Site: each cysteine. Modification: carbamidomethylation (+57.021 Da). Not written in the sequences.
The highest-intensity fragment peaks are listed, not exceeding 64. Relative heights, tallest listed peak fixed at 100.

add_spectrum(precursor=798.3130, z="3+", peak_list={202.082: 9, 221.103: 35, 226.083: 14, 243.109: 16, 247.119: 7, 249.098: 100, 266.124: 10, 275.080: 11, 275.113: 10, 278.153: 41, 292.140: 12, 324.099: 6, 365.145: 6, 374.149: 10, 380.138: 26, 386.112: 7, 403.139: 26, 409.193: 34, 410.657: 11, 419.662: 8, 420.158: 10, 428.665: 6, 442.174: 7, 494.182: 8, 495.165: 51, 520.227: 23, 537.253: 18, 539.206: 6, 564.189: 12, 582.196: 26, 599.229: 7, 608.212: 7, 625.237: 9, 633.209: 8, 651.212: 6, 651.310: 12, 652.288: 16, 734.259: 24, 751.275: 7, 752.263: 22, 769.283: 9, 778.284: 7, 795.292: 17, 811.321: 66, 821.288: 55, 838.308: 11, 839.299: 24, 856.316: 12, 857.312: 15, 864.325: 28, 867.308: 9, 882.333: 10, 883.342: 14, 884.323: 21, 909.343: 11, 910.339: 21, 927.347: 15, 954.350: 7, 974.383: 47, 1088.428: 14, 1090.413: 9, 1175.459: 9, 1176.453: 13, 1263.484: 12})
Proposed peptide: QHMDSSTSAAS[+27.9949]SSNYCNQMMK
How sure: 15%
Other contenders: QHMDSSTSAASS[+27.9949]SNYCNQMMK, probability 15%
Too few site-determining ions to place the modification firmly.
Neutral mass: 2391.917 Da
Labelled peaks for the leading candidate:
202.08 internal SN
243.11 internal NQ
249.10 b2-NH3+
266.12 b2+
275.08 internal CN
278.15 y2+
324.10 internal YC
365.15 internal SNY
374.15 internal NQM
380.14 b3-NH3+
403.14 internal CNQ
409.19 y3+
428.67 b8-H2O++
494.18 b4-H2O+
495.17 b4-NH3+
520.23 y4-NH3+
537.25 y4+
582.20 b5-NH3+
599.23 b5+
769.28 b7-H2O+
811.32 y6+
856.32 b8-H2O+
857.31 b8-NH3+
927.35 b9-H2O+
974.38 y7+
1088.43 y8+
1175.46 y9+
1176.45 y9+ M+1

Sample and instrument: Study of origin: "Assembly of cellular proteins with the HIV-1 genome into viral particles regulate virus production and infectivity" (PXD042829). Sampled organism(s): Homo sapiens. The sample: strain: SupT1; material: virion RNA interactome capture eluate (oligo(dT) capture of purified viral particles). The protein sample was treated with trypsin for digestion. The measurements were made on Q Exactive. Peaks come from MaxQuant's processed lists, in which most multiply charged fragments are given as 1+.